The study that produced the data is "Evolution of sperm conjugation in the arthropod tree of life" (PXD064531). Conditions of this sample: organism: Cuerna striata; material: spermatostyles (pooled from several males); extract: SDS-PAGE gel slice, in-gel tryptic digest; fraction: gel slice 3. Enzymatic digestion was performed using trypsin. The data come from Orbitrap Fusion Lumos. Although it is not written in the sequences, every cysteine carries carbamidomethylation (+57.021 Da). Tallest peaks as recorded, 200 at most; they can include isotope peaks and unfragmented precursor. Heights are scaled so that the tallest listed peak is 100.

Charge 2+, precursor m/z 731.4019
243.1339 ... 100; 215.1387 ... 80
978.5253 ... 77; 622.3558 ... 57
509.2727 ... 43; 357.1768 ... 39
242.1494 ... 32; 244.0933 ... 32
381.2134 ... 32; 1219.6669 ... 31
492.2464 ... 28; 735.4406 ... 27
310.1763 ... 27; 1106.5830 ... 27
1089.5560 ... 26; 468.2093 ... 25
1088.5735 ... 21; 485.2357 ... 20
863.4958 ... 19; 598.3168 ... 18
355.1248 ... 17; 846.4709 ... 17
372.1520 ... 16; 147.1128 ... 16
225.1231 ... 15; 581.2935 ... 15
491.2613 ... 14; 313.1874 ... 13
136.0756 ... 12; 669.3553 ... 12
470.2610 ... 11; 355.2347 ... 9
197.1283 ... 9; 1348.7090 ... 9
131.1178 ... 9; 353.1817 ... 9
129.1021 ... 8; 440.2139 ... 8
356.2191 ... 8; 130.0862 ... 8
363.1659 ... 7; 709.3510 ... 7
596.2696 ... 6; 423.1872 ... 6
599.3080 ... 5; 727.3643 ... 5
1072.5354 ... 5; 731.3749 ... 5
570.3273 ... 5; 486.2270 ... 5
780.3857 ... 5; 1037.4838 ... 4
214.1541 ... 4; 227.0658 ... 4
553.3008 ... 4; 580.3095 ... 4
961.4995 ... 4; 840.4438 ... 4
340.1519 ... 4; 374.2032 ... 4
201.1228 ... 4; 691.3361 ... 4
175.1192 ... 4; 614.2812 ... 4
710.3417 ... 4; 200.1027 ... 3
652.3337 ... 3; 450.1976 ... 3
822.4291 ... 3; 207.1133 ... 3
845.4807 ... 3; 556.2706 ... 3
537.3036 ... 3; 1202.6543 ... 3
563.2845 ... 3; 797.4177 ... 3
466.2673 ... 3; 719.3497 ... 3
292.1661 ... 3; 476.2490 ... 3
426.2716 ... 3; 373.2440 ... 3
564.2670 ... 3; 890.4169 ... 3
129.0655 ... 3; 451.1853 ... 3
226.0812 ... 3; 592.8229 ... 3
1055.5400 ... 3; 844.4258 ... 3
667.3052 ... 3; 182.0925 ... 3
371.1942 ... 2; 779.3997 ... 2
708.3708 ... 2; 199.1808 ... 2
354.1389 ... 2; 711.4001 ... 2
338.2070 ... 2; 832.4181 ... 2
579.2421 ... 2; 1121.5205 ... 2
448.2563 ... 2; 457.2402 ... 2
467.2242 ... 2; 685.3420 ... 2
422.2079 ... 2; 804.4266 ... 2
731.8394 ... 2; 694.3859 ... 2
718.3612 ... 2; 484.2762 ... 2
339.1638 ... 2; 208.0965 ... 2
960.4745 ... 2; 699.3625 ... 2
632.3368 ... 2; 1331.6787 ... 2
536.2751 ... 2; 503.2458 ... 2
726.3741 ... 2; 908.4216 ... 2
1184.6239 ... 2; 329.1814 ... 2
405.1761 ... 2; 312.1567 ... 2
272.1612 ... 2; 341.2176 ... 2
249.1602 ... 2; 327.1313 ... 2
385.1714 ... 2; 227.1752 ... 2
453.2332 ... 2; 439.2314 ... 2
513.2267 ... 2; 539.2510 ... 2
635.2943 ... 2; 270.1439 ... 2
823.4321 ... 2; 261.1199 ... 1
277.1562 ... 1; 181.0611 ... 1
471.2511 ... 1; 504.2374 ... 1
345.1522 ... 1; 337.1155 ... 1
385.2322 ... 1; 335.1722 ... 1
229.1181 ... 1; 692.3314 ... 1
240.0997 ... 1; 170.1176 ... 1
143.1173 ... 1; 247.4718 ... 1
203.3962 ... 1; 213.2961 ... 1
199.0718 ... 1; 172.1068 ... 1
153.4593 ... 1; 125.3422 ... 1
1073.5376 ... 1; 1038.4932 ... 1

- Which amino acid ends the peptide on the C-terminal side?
  It is lysine (K).

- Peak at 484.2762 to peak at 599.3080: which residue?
  Observed 115.0318, residue mass 115.0269, matched to aspartate (D).

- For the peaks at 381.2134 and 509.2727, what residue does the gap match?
  Gap 128.0593: glutamine (Q), residue mass 128.0586.

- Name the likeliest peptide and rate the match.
  IELQDQIIQAYK - very strong, 99%

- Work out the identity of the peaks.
  b(2) (243.13); a(2) (215.14); y(8) (978.53); y(5) (622.36); y(4) (509.27); internal LQD (357.18); internal LQ (242.15); internal QD (244.09); y(3) (381.21); y(10) (1219.67); y(4)-17 (492.25); y(6) (735.44); y(2) (310.18); y(9) (1106.58); y(9)-17 (1089.56); y(9)-18 (1088.57); internal LQDQ (485.24); y(7) (863.50); y(7)-17 (846.47); internal QDQ (372.15); y(1) (147.11); b(2)-18 (225.12); b(5)-18 (581.29); y(4)-18 (491.26); internal IQA (313.19); immonium Y (136.08); internal DQII (470.26); internal QII (355.23); y(11) (1348.71); internal ELQ-18 (353.18); y(1)-18 (129.10); b(3) (356.22); y(1)-17 (130.09); internal QAY (363.17); b(6)-18 (709.35); b(5) (599.31); b(6) (727.36); internal LQ-28 (214.15); y(8)-17 (961.50); b(7) (840.44); b(6)-17 (710.34); internal QA (200.10); b(7)-18 (822.43); b(4)-18 (466.27); y(2)-18 (292.17); internal IQAY (476.25); internal IIQA (426.27); internal ELQ (371.19); internal II-28 (199.18); b(3)-18 (338.21); b(4) (484.28); a(6) (699.36); y(11)-17 (1331.68); internal II (227.18); b(7)-18 iso1 (823.43); internal QA-28 (172.11)

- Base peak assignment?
  Ion: b(2). m/z: 243.1339. Corresponds to the first 2 residues (IE), charge 1+.

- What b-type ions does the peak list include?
  b2, b3, b4, b5, b6 and b7.